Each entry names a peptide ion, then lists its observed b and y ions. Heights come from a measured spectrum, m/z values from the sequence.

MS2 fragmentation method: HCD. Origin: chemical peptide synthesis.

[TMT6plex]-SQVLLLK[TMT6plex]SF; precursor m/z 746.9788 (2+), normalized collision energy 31
317.202 (24) "b1" / 445.261 (35) "b2" / 544.329 (42) "b3" / 610.376 (38) "y3" / 620.923 (100) "b7++" / 657.413 (49) "b4" /
664.439 (49) "b8++" / 723.460 (39) "y4" / 770.497 (46) "b5" / 836.544 (28) "y5" / 883.581 (27) "b6" / 949.628 (30) "y6" /
1048.697 (14) "y7" / 1176.755 (12) "y8"

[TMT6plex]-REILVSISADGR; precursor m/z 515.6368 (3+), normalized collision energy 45
175.119 (34) "y1" / 193.639 (14) "b1++" / 232.140 (100) "y2" / 258.161 (40) "b2++" / 314.703 (17) "b3++" / 347.167 (6) "y3" /
371.245 (15) "b4++" / 386.271 (9) "b1" / 418.204 (5) "y4" / 420.779 (9) "b5++" / 464.295 (16) "b6++" / 505.237 (28) "y5" /
515.314 (13) "b2" / 520.837 (2) "b7++" / 564.353 (4) "b8++" / 618.321 (8) "y6" / 628.398 (12) "b3" / 705.353 (22) "y7" /
741.482 (13) "b4" / 804.421 (9) "y8" / 840.550 (4) "b5" / 917.505 (2) "y9" / 927.582 (6) "b6" / 1030.589 (2) "y10" /
1159.632 (2) "y11"

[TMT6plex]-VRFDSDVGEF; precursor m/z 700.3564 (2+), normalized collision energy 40
166.086 (24) "y1" / 329.239 (5) "b1" / 417.737 (3) "b5++" / 475.251 (100) "b6++" / 485.340 (2) "b2" / 524.785 (5) "b7++" /
553.296 (14) "b8++" / 617.817 (7) "b9++" / 747.435 (7) "b4" / 834.467 (2) "b5" / 949.494 (28) "b6" / 1048.562 (2) "b7" /
1105.584 (5) "b8" / 1234.627 (1) "b9"

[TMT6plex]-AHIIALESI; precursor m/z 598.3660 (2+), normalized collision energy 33
132.102 (5) "y1" / 219.134 (13) "y2" / 301.207 (1) "b1" / 332.721 (26) "b4++" / 348.177 (2) "y3" / 368.239 (100) "b5++" /
424.781 (12) "b6++" / 438.266 (13) "b2" / 489.303 (12) "b7++" / 532.819 (4) "b8++" / 551.350 (14) "b3" / 664.434 (11) "b4" /
735.471 (12) "b5" / 848.556 (5) "b6" / 977.598 (3) "b7"